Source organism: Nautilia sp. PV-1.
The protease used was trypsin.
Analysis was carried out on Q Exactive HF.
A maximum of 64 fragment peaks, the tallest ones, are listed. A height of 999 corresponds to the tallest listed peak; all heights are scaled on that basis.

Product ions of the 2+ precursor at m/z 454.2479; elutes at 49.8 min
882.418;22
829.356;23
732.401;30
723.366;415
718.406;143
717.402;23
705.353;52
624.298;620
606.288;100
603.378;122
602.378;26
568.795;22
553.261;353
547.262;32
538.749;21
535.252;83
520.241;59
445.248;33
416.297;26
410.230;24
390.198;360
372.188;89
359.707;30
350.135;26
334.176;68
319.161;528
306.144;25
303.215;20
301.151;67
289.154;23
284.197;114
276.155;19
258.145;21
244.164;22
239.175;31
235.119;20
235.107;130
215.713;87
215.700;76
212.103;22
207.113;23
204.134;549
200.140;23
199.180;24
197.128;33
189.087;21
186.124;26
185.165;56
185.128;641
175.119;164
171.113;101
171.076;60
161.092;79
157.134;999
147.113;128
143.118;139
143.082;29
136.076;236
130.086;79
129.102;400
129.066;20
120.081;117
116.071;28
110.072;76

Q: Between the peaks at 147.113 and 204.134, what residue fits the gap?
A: The difference is 57.021, which corresponds to glycine (G), residue mass 57.021.

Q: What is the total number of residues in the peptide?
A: Its length is 9 residues.

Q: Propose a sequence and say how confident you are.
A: ALVAYAN(+0.98)GK, probability 99%

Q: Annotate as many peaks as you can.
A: 129.10 y1-H2O, 130.09 y1-NH3, 136.08 imm(Y), 143.12 int. VA-CO, 147.11 y1, 157.13 a2, 171.11 int. VA, 185.13 b2, 186.12 y2-H2O, 204.13 y2, 207.11 int. AY-CO, 235.11 int. AY, 284.20 b3, 301.15 y3-H2O, 306.14 int. AYA, 319.16 y3, 334.18 int. VAY, 350.14 int. YAN(+0.98), 372.19 y4-H2O, 390.20 y4, 553.26 y5, 624.30 y6, 723.37 y7